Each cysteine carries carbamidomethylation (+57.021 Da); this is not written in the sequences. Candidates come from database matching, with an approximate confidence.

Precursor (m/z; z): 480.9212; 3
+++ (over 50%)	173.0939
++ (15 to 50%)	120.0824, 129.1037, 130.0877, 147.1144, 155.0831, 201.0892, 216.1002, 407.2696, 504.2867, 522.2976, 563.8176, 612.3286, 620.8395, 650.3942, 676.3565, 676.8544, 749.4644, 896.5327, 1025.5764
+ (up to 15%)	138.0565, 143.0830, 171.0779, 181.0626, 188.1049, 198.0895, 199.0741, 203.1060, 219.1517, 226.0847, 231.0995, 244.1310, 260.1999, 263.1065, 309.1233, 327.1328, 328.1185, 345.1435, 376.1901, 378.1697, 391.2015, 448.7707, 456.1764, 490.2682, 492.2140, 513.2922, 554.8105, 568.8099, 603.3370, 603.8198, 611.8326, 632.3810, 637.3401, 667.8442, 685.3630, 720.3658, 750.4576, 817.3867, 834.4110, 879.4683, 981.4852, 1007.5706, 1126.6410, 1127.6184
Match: AENTQ(deam)FVKDFLK [99%]
Modified residues: deamidation on Q5
Formula: C66H101N15O21
Calculated monoisotopic mass: 1439.7296 Da
Intensity explained: 83%
Bonds covered: 11 of 11
Precursor neutral mass: 1439.742 Da
Ions assigned:
ion	m/z
imm F	120.08
y1-H2O	129.10
y1-NH3	130.09
y1	147.11
a2	173.09
int. NT-CO	188.10
int. NT-H2O	198.09
b2	201.09
int. TQ(deam)-CO	203.11
int. NT	216.10
int. TQ(deam)	231.10
int. KD	244.13
y2	260.20
int. DF	263.11
int. ENT-H2O	327.13
int. ENT	345.14
int. Q(deam)FV	376.19
int. TQ(deam)F	378.17
int. KDF	391.20
y3	407.27
y7^2	448.77
int. FVKD	490.27
int. NTQ(deam)F	492.21
y4-H2O	504.29
y8^2	513.29
y4	522.30
y9-H2O^2	554.81
y9^2	563.82
y10-H2O^2	611.83
y10-NH3^2	612.33
y10^2	620.84
y5-H2O	632.38
y5	650.39
y11-H2O^2	676.36
y11-NH3^2	676.85
y11^2	685.36
y6	749.46
y7	896.53
y8-H2O	1007.57
y8	1025.58

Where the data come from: Species of origin: Homo sapiens. Proteins were cut into peptides with trypsin. Fragmentation technique: HCD.